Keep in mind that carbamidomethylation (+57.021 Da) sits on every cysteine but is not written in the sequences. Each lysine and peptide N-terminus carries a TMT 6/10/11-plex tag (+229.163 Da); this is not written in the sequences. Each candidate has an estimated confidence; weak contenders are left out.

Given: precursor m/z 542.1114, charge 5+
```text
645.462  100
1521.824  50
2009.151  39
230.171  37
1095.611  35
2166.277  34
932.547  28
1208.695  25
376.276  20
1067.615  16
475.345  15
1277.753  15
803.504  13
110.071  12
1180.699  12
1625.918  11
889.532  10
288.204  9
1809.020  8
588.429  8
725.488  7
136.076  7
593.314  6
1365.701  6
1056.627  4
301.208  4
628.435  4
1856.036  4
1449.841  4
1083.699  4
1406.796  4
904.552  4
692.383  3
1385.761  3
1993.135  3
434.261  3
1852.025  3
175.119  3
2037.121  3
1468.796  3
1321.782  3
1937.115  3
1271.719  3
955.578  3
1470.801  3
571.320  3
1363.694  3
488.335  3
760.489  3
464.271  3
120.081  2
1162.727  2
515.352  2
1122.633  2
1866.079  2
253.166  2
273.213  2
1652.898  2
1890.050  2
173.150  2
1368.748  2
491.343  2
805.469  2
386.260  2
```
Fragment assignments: [(376.276, "y1"), (475.345, "y2"), (588.429, "y3"), (725.488, "y4"), (955.578, "y6"), (1056.627, "y7"), (1271.719, "y9"), (1385.761, "y10"), (803.504, "b3"), (932.547, "b4"), (1095.611, "b5"), (1208.695, "b6"), (1321.782, "b7"), (904.552, "a4"), (1067.615, "a5"), (1180.699, "a6"), (110.071, "imm. H"), (136.076, "imm. Y"), (230.171, "cleaved tag")]
Best candidate: TKDEYLINSQTTEHIVK
Confidence: high, 99%
Formula: C112[13C]12H203N26[15N]3O37
Matched intensity: 40%
Protein: Isoleucine--tRNA ligase, mitochondrial (IARS2, Q9NSE4)
Observed mass: 2705.521 Da
Residues the ladder does not order: T1-D3, S9-Q10, T12-E13

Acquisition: Sample source (organism): Homo sapiens. Sample conditions: strain: iPSC line with NKX2-1 GFP and SFTPC tdTomato reporters; material: iPSC-derived alveolar epithelial type 2 cells; genotype: doxycycline-inducible KRAS G12D in AAVS1; extract: whole proteome; tmt mix: doxycycline vs vehicle. Enzymatic digestion was performed using trypsin. Measured on Q Exactive HF-X. These are deconvoluted peaks, so an ion of higher charge, the precursor included, can appear at its 1+ m/z.